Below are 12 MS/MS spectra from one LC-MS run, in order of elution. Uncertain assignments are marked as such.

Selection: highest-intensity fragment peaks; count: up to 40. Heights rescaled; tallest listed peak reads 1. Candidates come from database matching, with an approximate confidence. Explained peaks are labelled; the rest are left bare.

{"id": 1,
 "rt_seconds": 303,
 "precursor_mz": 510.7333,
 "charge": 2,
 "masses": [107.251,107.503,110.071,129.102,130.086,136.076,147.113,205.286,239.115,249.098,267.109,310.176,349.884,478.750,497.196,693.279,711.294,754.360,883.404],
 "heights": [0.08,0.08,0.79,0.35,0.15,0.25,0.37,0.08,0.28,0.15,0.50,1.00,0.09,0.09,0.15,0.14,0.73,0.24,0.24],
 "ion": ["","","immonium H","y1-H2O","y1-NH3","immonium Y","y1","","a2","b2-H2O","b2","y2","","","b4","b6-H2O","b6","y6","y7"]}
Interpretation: HETEVDYK
Confidence: almost certain

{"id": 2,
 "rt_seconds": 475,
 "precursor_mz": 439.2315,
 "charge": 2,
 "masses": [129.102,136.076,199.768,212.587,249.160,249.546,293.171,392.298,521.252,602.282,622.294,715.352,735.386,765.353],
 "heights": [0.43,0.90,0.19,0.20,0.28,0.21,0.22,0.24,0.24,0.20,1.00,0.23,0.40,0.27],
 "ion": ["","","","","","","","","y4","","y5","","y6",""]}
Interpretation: AAITNTMR
Confidence: highly likely

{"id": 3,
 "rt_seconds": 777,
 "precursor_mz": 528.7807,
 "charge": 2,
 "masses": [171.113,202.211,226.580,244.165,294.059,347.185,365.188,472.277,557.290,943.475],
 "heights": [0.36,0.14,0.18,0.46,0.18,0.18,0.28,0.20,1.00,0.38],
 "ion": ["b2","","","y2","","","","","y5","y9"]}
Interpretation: LGDTLPSEPK
Confidence: highly likely

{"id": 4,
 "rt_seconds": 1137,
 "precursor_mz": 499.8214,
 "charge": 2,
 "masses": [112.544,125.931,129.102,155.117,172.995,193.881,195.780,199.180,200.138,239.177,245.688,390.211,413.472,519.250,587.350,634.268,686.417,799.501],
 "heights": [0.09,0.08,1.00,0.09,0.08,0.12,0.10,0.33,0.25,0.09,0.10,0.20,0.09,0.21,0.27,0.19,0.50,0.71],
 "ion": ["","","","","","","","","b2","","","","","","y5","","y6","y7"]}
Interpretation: AKLVADLIR
Confidence: highly likely

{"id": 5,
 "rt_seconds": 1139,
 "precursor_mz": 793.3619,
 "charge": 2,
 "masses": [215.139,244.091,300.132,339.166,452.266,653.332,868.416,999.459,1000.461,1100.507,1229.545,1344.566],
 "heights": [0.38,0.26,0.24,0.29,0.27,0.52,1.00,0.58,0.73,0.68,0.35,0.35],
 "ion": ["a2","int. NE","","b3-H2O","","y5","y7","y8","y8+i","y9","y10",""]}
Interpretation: ELNETMSQSDYIR
Confidence: highly likely

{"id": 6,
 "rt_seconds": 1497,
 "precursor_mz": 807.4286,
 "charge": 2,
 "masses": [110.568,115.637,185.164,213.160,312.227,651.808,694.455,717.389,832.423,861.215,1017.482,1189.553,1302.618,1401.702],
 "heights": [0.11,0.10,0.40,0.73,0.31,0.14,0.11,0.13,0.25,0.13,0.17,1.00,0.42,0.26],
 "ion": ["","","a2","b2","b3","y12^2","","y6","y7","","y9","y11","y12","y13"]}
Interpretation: LVVIGDNADINDVTR
Confidence: highly likely

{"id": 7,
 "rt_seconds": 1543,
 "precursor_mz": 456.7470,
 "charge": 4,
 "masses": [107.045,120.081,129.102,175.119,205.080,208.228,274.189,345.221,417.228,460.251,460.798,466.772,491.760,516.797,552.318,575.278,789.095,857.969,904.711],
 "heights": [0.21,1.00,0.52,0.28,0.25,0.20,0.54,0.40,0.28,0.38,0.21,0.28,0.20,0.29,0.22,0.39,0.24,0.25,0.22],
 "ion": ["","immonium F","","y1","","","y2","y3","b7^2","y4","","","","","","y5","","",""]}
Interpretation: LKLPEDHVVAFDDAVR
Confidence: highly likely

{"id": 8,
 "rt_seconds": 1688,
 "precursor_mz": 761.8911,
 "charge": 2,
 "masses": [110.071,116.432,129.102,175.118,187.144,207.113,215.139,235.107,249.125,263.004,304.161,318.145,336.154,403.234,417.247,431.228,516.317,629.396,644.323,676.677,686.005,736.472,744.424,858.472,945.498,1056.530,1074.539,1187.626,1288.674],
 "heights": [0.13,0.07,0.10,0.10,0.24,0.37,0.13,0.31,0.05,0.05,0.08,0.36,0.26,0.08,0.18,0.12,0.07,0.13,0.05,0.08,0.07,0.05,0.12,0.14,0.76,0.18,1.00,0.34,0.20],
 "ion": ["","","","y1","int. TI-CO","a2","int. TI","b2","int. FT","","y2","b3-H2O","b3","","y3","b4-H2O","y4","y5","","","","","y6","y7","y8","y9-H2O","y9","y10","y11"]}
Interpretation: SFTIESNDLVIER
Confidence: almost certain

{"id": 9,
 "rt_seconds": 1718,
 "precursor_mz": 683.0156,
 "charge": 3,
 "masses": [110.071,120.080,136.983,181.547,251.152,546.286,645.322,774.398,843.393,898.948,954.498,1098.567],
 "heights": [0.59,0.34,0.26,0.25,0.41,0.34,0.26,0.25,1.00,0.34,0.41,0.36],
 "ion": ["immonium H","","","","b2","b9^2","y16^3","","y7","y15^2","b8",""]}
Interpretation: LHANYELLHLPDNIDNR
Confidence: highly likely

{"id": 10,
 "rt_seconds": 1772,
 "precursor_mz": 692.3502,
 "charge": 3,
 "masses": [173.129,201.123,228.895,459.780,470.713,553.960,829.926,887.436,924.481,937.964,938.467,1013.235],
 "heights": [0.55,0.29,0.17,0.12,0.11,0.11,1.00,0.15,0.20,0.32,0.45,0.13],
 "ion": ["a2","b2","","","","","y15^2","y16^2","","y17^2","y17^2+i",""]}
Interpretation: TVTDPLLGDEAFGRDELAR
Confidence: about even

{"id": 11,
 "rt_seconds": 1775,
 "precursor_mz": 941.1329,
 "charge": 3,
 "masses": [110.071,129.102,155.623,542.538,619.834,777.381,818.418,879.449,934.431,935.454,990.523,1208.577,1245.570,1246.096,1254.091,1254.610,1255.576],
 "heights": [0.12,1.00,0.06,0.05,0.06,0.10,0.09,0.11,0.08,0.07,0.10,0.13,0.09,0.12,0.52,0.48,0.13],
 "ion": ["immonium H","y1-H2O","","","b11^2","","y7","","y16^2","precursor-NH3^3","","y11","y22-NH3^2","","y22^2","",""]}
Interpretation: SVKPQVSDLHFNNFSMATEQDSVLK
Confidence: highly likely

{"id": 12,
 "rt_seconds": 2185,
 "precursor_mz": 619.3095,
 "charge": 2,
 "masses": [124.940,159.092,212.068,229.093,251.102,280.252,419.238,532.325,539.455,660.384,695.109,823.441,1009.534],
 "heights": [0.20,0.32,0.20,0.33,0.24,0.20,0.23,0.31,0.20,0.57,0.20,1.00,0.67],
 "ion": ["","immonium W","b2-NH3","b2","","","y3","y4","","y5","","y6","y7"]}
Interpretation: NNWYQLIMR
Confidence: almost certain

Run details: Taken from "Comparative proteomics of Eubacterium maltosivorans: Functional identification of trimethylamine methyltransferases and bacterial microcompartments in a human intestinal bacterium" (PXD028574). The analysed material came from Eubacterium maltosivorans. Sample conditions: material: cells; medium: basal medium with 2.5 g/L peptone and 2.5 g/L yeast extract; time: late exponential phase. Digest: trypsin. For these measurements the instrument was Orbitrap Exploris 480 and fragmentation was done by HCD.